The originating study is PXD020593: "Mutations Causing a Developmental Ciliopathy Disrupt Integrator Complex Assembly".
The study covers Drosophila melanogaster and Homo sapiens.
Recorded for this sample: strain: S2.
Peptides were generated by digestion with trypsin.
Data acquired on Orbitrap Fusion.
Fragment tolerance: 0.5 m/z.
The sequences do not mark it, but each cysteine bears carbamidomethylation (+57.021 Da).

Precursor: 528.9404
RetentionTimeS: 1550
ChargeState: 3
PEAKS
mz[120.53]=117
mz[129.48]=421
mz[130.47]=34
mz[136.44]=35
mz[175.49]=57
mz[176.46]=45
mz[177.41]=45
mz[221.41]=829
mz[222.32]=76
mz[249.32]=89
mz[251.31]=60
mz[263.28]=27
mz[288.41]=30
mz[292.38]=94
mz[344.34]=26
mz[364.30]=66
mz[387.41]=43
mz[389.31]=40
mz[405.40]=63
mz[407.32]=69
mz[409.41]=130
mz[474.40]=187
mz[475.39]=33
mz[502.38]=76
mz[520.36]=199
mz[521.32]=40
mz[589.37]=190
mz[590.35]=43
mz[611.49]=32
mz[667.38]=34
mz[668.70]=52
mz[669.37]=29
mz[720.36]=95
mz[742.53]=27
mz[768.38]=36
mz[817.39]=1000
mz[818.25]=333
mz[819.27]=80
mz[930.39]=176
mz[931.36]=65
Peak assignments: 288.41 -> y(2) | 387.41 -> y(3) | 474.40 -> y(4) | 589.37 -> y(5) | 720.36 -> y(6) | 817.39 -> y(7) | 409.41 -> y(7) 2+ | 930.39 -> y(8) | 611.49 -> y(10) 2+ | 742.53 -> y(12) 2+ | 249.32 -> b(2) | 364.30 -> b(3) | 768.38 -> b(6) | 221.41 -> a(2) | 475.39 -> y(4) 13C | 590.35 -> y(5) 13C | 818.25 -> y(7) 13C | 931.36 -> y(8) 13C
Top hit: TFDYKIPMDSVLR
Match confidence: 99%
Chemical formula: C72H113N17O21S
Error: -1.5 ppm
Matched intensity: 66%
Cleavages seen: 10 of 12
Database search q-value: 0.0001
Order not fixed by the main ion series: Y4-K5, L12-R13